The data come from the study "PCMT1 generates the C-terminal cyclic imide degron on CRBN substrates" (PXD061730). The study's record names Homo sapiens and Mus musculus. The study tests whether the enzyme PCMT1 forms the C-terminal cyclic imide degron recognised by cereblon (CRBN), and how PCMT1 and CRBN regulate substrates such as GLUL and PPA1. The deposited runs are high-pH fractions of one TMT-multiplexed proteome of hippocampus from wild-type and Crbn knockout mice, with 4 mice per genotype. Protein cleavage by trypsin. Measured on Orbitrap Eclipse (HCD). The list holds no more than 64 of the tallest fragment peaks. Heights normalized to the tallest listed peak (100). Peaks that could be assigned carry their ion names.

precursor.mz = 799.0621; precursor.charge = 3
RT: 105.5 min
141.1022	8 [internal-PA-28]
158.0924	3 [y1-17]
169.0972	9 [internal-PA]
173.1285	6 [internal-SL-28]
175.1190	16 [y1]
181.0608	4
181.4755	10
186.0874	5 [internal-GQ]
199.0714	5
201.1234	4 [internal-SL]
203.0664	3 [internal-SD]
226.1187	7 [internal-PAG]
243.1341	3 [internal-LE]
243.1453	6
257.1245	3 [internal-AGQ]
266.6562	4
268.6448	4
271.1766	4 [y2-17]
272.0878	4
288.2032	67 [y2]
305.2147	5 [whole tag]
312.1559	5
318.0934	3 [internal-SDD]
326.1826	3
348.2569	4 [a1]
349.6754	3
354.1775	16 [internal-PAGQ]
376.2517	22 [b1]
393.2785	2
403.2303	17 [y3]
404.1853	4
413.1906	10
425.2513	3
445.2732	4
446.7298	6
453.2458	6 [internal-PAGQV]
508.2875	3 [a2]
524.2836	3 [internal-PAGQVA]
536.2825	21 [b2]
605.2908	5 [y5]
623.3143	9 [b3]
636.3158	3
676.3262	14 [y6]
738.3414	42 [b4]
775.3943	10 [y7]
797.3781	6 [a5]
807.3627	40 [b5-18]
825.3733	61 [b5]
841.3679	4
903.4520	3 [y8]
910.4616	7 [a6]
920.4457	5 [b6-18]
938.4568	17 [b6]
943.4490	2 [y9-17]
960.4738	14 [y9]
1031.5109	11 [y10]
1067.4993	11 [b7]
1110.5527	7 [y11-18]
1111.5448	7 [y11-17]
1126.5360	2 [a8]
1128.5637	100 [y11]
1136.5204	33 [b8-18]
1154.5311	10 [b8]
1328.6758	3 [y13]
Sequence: (tmtpro)-AC(cam)SDSLESIPAGQVASDDLR
Assignment confidence: 0.99
Modified residues: a TMTpro tag on the N-terminus and carbamidomethylation on C2 | Formula: C92[13C]7H164N26[15N]2O38S | Calculated mass: 2394.1658 Da | Precursor error: -0.5 ppm | Matched intensity: 88% | Backbone bonds with an ion: 18 of 19 | Species: Mus musculus | Neutral mass: 2394.164 Da | Order not shown by the fragments: S16-D17